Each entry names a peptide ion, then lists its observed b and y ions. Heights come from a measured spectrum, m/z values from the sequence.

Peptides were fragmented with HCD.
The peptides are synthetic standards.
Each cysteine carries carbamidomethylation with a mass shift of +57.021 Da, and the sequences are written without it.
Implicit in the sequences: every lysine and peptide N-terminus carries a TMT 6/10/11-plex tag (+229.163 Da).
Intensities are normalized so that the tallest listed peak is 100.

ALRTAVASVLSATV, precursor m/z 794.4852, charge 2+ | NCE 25
(219.1339 12) y(2)
(290.1711 4) y(3)
(377.2031 3) y(4)
(490.2871 4) y(5)
(549.8453 10) b(9)++
(606.3873 32) b(10)++
(649.9033 36) b(11)++
(685.4219 67) b(12)++
(735.9457 100) b(13)++
(841.5457 3) b(6)
(912.5828 3) b(7)
(999.6149 2) b(8)
(1098.6832 6) b(9)
(1211.7673 8) b(10)
(1298.7993 3) b(11)
(1369.8364 6) b(12)

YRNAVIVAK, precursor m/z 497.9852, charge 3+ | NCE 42
(275.1710 17) b(2)++
(332.1924 21) b(3)++
(367.7110 29) b(4)++
(376.2757 100) y(1)
(393.2336 4) b(1)
(417.2452 46) b(5)++
(447.3128 95) y(2)
(473.7872 26) b(6)++
(523.3214 16) b(7)++
(546.3813 68) y(3)
(549.3347 5) b(2)
(659.4653 25) y(4)
(734.4147 9) b(4)
(758.5338 5) y(5)
(829.5709 5) y(6)
(833.4831 22) b(5)
(946.5671 14) b(6)
(1116.6727 4) b(8)

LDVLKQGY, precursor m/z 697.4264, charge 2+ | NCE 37
(182.0812 4) y(1)
(343.2543 28) b(1)
(458.2812 100) b(2)
(514.3494 30) b(5)++
(557.3496 45) b(3)
(578.3787 30) b(6)++
(606.8895 16) b(7)++
(670.4337 43) b(4)
(724.4191 40) y(4)
(837.5032 30) y(5)
(936.5716 36) y(6)
(1027.6915 4) b(5)
(1051.5985 30) y(7)

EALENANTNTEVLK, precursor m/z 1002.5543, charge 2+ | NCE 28
(359.2128 44) b(1)
(376.2757 100) y(1)
(430.2499 44) b(2)
(489.3598 59) y(2)
(543.3340 50) b(3)
(588.4282 41) y(3)
(672.3766 67) b(4)
(717.4708 16) y(4)
(786.4195 44) b(5)
(818.5185 16) y(5)
(857.4566 39) b(6)
(932.5614 23) y(6)
(971.4995 34) b(7)
(1033.6091 21) y(7)
(1072.5472 18) b(8)
(1147.6520 30) y(8)
(1186.5901 14) b(9)
(1218.6891 23) y(9)
(1287.6378 4) b(10)
(1332.7321 39) y(10)
(1416.6804 23) b(11)
(1461.7747 28) y(11)
(1515.7488 28) b(12)
(1574.8588 11) y(12)
(1628.8329 18) b(13)
(1645.8959 10) y(13)

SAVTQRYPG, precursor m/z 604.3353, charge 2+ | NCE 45
(173.0921 92) y(2)
(317.2022 40) b(1)
(336.1554 13) y(3)
(388.2393 80) b(2)
(436.7612 22) b(6)++
(487.3078 100) b(3)
(588.3555 37) b(4)
(620.3151 10) y(5)
(716.4140 26) b(5)
(721.3628 7) y(6)
(820.4312 9) y(7)

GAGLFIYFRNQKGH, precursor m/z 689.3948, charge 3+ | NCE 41
(120.0811 38) imm(F)
(156.0768 100) y(1)
(213.0982 10) y(2)
(287.1917 20) b(1)
(358.2288 12) b(2)
(415.2502 28) b(3)
(484.7830 2) y(6)++
(528.3343 54) b(4)
(570.3561 7) y(3)
(627.8635 5) b(9)++
(639.8489 2) y(8)++
(675.4027 69) b(5)
(684.8849 2) b(10)++
(698.4147 5) y(4)
(769.9251 2) y(10)++
(788.4868 29) b(6)
(812.4576 7) y(5)
(854.9779 2) y(12)++
(951.5501 13) b(7)
(1098.6185 6) b(8)
(1115.6272 3) y(7)